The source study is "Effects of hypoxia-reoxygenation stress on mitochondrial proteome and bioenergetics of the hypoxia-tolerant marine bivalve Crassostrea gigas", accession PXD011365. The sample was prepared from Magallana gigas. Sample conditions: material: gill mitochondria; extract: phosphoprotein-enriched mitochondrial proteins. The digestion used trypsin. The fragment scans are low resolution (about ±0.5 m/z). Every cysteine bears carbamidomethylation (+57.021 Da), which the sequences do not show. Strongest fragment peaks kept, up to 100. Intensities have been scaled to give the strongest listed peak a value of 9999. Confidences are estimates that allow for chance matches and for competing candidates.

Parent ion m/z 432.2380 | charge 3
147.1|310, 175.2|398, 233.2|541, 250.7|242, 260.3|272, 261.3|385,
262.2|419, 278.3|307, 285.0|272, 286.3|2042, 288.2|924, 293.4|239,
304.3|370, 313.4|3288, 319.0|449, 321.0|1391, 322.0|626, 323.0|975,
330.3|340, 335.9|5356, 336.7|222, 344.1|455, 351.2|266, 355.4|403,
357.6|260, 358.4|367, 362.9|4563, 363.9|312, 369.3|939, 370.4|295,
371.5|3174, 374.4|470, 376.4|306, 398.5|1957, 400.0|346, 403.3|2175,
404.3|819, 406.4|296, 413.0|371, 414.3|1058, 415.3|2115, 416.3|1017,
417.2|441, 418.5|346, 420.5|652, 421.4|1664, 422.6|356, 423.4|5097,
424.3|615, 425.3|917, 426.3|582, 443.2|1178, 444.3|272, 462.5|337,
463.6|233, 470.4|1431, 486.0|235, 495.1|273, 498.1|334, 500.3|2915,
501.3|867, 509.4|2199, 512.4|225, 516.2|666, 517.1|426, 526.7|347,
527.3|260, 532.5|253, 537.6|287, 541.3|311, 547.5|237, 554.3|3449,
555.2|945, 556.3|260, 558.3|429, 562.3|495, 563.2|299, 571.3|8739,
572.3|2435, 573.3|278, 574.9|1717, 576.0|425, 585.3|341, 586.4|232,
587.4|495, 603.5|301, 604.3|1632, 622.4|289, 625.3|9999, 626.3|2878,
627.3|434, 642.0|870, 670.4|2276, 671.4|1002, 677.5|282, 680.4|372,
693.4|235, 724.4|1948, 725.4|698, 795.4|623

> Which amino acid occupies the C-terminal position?
That is lysine (K).

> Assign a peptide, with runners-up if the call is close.
RVIMAVAEFMK
Confidence: firm, 99%
Alternatives: -

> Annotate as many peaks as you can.
y1	147.1
y3	425.3
y4	554.3
y5	625.3
y5^2	313.4
y6	724.4
y6^2	362.9
y7	795.4
y7^2	398.5
b3	369.3
b4	500.3
b5	571.3
b5^2	286.3
b6	670.4
b6^2	335.9
b7^2	371.5
b9^2	509.4
b10^2	574.9
b3+i	370.4
b4+i	501.3
y4+i	555.2
b5+i	572.3
y5+i	626.3
b6+i	671.4
y6+i	725.4

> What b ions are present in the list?
b3, b4, b5, b6, b7, b9 and b10.

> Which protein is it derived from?
EF-hand domain-containing protein (A0A8W8MDN1), residues 222 to 232.

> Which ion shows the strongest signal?
The peak at m/z 625.3 belongs to y5, i.e. the last 5 residues (AEFMK), charge 1+.